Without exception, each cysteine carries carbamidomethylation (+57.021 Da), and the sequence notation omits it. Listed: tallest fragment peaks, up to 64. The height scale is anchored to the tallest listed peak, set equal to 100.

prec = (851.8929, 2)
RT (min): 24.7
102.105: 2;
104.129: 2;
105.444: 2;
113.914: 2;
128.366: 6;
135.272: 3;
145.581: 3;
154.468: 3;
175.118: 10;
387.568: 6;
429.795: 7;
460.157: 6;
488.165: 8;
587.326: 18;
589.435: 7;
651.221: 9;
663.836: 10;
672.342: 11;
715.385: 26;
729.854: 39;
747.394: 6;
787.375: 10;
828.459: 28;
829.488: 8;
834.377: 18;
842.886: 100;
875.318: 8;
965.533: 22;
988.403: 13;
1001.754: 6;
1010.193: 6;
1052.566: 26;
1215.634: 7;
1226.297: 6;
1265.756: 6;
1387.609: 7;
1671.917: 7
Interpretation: EDDQYSHLQGNQLR, near certain
Calculated monoisotopic mass: 1701.7707 Da; Explained intensity: 74%; Observed mass: 1701.771 Da
Matched peaks: 842.886 -> parent-H2O++, 729.854 -> y12++, 828.459 -> y7, 715.385 -> y6, 1052.566 -> y9, 965.533 -> y8, 587.326 -> y5, 988.403 -> b8, 672.342 -> y11++, 787.375 -> y13++, 175.118 -> y1, 663.836 -> y11-NH3++, 651.221 -> b5, 875.318 -> b7, 488.165 -> b4, 1215.634 -> y10

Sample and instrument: Sample conditions: run type: standard. Fragmented using HCD. Source: synthetic peptides.